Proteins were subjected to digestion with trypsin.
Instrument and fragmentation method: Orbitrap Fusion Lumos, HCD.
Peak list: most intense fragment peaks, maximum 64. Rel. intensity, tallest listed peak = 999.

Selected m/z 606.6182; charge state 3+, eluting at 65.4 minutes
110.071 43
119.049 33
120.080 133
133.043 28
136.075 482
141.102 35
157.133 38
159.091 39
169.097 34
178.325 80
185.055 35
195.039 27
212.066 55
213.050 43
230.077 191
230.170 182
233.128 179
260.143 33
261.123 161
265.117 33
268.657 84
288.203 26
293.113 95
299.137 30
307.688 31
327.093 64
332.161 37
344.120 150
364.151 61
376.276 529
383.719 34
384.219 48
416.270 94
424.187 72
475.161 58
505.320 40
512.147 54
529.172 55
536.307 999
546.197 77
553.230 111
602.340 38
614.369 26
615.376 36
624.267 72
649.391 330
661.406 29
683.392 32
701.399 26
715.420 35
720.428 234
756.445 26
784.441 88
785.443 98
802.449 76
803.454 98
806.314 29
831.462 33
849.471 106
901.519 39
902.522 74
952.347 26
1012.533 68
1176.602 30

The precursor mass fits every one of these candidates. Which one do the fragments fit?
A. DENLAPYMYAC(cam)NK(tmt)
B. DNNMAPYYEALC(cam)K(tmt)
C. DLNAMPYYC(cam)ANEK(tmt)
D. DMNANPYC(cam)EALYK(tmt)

B. For the b and y ions, the match counts are 1 for A, 12 for B, 2 for C and 4 for D.

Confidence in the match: 99%
Peak labels: Imm-C(cam) 133.043; Imm-Y 136.075; internal AP-28 141.102; internal AP 169.097; b2-18 212.066; b2-17 213.050; b2 230.077; whole tag 230.170; internal PY-28 233.128; y2-17^2 260.143; internal PY 261.123; internal YE-28 265.117; y2^2 268.657; internal YE 293.113; b3-17 327.093; internal APY 332.161; b3 344.120; internal YEA 364.151; y1 376.276; internal PYY 424.187; b4 475.161; b5-17 529.172; y2 536.307; b5 546.197; internal PYYE 553.230; internal PYYEA 624.267; y3 649.391; y4 720.428; b7 806.314; y5-18 831.462; y5 849.471; b8-17 952.347; y6 1012.533